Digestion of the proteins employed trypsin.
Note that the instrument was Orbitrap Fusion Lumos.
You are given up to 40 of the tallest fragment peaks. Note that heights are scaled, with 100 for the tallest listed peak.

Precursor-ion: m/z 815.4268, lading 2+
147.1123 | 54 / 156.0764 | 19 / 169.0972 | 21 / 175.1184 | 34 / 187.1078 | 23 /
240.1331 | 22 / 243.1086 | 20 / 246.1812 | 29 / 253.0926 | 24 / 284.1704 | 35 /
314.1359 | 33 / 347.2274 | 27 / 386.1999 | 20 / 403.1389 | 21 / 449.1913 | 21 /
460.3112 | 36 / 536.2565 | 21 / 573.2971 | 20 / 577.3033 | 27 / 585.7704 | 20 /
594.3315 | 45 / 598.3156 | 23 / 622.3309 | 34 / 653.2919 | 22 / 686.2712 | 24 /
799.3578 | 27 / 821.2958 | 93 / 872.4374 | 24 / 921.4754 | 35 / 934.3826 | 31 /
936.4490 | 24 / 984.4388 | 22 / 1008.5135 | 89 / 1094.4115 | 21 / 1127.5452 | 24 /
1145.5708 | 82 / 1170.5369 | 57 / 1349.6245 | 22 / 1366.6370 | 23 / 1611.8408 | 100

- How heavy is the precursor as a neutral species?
  It comes to 1628.839 Da, via (m/z − 1.00728) × 2.

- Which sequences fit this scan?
  VSANLHSSTGTDLTVK (prob. 99%)

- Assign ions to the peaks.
  147.1123 y1+; 169.0972 b2-H2O+; 187.1078 b2+; 240.1331 b3-H2O+; 246.1812 y2+; 347.2274 y3+; 386.1999 SANL internal; 460.3112 y4+; 573.2971 y11++; 585.7704 b12++; 594.3315 a6+; 622.3309 b6+; 921.4754 y9+; 936.4490 b10-H2O+; 1008.5135 y10+; 1145.5708 y11+; 1170.5369 b12+; 1366.6370 b14-H2O+